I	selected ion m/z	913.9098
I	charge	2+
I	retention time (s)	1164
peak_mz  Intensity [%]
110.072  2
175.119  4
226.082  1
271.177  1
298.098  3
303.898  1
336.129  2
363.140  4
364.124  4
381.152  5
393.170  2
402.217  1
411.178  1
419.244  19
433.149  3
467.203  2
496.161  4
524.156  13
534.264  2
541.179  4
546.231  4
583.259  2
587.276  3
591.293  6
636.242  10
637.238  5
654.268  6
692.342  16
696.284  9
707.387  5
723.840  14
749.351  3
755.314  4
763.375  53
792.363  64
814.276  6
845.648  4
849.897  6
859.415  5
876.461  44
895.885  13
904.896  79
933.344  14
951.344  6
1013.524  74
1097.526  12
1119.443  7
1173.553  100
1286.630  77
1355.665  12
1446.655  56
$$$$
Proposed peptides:
1. QDHC(cam)LC(cam)HLATGDMLR (firm)
Monoisotopic mass: 1825.8022 Da; Precursor mass error: +1.6 ppm; Share of listed intensity explained: 87%; Cleavages seen: 12 of 14; Protein match: adenylate kinase (PPAR00522_LOCUS13274, A0A7S0V1Q0); Residues: 50-64; Residues the ladder does not order: Q1-D2, M13-L14
Ions assigned: imm H = 110.072 | y1 = 175.119 | b2-H2O = 226.082 | y2-NH3 = 271.177 | internal HC(cam) = 298.098 | b3-H2O = 363.140 | b3-NH3 = 364.124 | b3 = 381.152 | y3-NH3 = 402.217 | internal HC(cam)L = 411.178 | y3 = 419.244 | b4-NH3 = 524.156 | y4 = 534.264 | b4 = 541.179 | y10(2+) = 587.276 | y5 = 591.293 | b5-NH3 = 637.238 | b5 = 654.268 | y6 = 692.342 | b12-NH3(2+) = 696.284 | y12(2+) = 723.840 | y7 = 763.375 | y13(2+) = 792.363 | y8 = 876.461 | p-H2O(2+) = 904.896 | b7-H2O = 933.344 | b7 = 951.344 | y9 = 1013.524 | y10 = 1173.553 | y11 = 1286.630 | y12 = 1446.655

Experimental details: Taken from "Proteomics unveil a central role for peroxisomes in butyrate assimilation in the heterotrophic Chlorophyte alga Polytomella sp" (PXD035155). This sample is of Polytomella sp. SAG 198.80 origin. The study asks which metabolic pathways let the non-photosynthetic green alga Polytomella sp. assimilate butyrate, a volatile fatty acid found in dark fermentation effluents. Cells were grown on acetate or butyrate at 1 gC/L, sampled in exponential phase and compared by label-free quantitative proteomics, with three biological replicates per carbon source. Sample details: strain: SAG 198.80; material: cells; medium: HBP medium with butyrate (1 gC/L); time: exponential growth phase. The proteins were cleaved with trypsin. Data were collected on Q Exactive HF.